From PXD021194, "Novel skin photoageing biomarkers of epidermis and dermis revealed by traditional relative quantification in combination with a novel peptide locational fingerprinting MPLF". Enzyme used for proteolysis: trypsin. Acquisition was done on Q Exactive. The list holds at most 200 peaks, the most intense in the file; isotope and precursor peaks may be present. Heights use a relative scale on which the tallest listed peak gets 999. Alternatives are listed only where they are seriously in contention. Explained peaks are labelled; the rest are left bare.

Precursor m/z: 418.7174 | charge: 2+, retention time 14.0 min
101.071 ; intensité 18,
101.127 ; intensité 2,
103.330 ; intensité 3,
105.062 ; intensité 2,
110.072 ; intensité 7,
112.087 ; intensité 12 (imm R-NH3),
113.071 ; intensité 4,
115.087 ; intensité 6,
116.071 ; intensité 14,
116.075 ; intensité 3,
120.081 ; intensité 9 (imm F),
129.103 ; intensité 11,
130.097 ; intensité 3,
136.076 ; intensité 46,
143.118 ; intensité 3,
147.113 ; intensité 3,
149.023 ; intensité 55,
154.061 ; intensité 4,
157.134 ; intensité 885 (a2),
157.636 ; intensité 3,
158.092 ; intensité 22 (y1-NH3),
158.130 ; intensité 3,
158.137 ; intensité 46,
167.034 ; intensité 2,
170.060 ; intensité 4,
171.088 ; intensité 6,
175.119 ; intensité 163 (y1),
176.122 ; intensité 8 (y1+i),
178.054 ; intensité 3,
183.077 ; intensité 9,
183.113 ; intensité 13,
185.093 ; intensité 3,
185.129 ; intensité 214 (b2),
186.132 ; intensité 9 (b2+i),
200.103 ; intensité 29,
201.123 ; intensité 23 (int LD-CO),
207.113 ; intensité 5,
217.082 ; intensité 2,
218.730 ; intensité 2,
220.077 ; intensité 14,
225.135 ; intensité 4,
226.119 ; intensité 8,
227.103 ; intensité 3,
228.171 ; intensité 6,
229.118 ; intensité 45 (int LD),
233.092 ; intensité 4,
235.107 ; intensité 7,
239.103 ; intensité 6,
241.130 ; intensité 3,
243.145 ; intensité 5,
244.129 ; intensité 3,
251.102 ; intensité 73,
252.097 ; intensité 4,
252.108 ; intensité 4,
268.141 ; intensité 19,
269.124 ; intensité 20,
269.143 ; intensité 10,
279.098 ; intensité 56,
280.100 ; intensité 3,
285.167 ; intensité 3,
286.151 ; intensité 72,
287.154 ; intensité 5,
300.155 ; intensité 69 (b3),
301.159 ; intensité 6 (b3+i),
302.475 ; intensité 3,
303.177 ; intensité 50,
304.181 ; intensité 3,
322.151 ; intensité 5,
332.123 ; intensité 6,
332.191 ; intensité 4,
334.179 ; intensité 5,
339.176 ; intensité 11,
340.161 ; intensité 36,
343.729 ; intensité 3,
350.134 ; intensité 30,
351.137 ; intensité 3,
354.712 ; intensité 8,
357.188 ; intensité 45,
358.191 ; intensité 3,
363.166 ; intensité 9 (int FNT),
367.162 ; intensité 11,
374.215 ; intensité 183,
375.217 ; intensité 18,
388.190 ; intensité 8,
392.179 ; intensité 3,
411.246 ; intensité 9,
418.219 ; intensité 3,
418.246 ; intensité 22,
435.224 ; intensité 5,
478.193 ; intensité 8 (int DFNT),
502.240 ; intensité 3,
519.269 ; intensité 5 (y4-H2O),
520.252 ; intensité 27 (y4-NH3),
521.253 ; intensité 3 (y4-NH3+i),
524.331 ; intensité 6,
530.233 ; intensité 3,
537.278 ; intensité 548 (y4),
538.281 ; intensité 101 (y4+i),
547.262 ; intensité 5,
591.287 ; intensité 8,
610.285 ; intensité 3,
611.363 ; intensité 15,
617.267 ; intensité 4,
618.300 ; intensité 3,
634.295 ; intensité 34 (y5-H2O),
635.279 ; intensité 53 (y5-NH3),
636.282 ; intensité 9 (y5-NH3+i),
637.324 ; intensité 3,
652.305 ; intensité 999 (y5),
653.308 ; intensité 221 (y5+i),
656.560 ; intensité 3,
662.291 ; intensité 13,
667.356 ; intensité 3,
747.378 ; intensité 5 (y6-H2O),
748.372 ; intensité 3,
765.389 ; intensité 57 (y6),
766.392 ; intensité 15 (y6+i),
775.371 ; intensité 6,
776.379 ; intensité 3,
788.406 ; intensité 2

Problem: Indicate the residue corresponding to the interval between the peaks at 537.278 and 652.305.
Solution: The peaks are 115.027 apart, matching aspartate (D) with residue mass 115.027.

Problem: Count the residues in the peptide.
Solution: Residues: 7.

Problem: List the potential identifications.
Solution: ALDFNTR (0.95)

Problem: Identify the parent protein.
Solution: SHC-transforming protein 1 (SHC1, P29353), residues 178 to 184.

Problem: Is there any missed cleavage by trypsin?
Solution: No.

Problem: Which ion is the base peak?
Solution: The signal at m/z 652.305 is annotated y5: the last 5 residues (DFNTR), charge 1+.

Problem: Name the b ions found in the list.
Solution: b2 and b3.